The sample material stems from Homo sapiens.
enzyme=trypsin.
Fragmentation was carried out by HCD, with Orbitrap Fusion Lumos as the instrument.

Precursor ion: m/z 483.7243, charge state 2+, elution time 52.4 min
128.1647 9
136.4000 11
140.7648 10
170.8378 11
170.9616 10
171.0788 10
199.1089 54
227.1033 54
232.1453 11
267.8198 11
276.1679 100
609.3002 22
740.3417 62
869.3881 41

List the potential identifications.
PEMFADTR
ID confidence: 0.99
Next best: -

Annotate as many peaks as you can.
y2 at 276.1679, y5 at 609.3002, y6 at 740.3417, y7 at 869.3881, b2 at 227.1033, a2 at 199.1089

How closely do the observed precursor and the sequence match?
The error is +6.6 ppm relative to the theoretical m/z of 483.7211.

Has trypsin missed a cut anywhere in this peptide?
No missed sites.

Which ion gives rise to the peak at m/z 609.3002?
Peak m/z 609.3002 -> y5: the last 5 residues (FADTR), charge 1+.